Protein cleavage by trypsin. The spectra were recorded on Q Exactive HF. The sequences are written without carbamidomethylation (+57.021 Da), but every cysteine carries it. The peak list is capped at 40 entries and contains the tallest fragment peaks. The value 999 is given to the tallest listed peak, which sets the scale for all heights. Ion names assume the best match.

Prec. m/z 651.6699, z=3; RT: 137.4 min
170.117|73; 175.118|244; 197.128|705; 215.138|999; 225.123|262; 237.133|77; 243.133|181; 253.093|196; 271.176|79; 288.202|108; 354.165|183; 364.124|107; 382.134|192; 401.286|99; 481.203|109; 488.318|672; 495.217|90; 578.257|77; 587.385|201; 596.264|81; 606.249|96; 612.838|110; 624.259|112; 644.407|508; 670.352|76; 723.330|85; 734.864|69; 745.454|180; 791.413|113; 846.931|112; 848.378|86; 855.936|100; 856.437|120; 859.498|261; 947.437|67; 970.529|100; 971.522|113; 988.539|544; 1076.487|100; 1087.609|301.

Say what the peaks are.
175.118 -> y1+, 215.138 -> a2+, 225.123 -> b2-H2O+, 237.133 -> HV internal, 243.133 -> b2+, 253.093 -> DH internal, 271.176 -> y2-NH3+, 288.202 -> y2+, 354.165 -> b3-H2O+, 364.124 -> EDH-H2O internal, 382.134 -> EDH internal, 401.286 -> y3+, 481.203 -> EDHV internal, 488.318 -> y4+, 495.217 -> LEDH internal, 587.385 -> y5+, 596.264 -> b10-NH3++, 612.838 -> y11++, 644.407 -> y6+, 670.352 -> y12++, 734.864 -> y13++, 745.454 -> y7+, 791.413 -> y14++, 846.931 -> y15-H2O++, 848.378 -> b7-H2O+, 855.936 -> y15++, 856.437 -> y15++ isotope, 859.498 -> y8+, 947.437 -> b8-H2O+, 970.529 -> y9-H2O+, 971.522 -> y9-NH3+, 988.539 -> y9+, 1076.487 -> b9-H2O+, 1087.609 -> y10+

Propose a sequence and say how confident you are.
EIELEDHVENTGVSLIR - 99%